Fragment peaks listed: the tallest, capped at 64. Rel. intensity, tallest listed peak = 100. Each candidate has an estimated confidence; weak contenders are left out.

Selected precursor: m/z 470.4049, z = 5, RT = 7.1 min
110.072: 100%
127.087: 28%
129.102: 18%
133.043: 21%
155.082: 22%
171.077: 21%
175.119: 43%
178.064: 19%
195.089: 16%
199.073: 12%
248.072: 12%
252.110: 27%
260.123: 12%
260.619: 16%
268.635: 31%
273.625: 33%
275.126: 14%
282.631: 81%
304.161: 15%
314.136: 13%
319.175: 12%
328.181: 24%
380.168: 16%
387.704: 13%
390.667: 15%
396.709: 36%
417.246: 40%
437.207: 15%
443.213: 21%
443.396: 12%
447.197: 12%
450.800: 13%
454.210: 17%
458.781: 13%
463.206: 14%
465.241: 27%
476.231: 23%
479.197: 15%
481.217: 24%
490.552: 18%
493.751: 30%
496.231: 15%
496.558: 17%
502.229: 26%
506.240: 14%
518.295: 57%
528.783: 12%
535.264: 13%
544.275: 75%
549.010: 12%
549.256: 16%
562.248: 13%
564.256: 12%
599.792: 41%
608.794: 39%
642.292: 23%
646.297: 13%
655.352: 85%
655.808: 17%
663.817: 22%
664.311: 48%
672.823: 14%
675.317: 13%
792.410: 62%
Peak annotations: 110.07 (imm H), 133.04 (imm C(cam)), 175.12 (y1), 195.09 (internal-GH), 248.07 (internal-SC(cam)), 252.11 (b3), 275.13 (internal-HH), 304.16 (y2), 319.18 (y5-H2O++), 328.18 (y5++), 380.17 (b4), 387.70 (y6-H2O++), 396.71 (y6++), 417.25 (y3), 463.21 (b5-H2O), 465.24 (y7++), 481.22 (b5), 493.75 (y8++), 502.23 (y12+++), 518.30 (y4), 535.26 (y9-H2O++), 544.28 (y9++), 564.26 (b6-CH4SO), 599.79 (y10-H2O++), 608.79 (y10++), 655.35 (y5), 663.82 (y11-H2O++), 664.31 (y11-NH3++), 672.82 (y11++), 792.41 (y6)
Sequence: GGHQTM(ox)ESC(cam)QETGHHHTLER
Est. probability: 0.99
Not ruled out: none
Formula: C92H142N34O35S2
Calculated monoisotopic mass: 2346.9818 Da
Error: +2.7 ppm
Bond coverage: 15 of 19
Source protein: Desmocollin 2 (DSC2, A0A3Q1M6K2)
Position in protein: 783-802
Order not shown by the fragments: G1-H3, M6-S8

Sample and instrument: The sample was obtained from Bos taurus. Sample conditions: strain: Holstein; material: rumen epithelium. Protease for the digest: trypsin. Instrument = Q Exactive HF; fragmentation = HCD.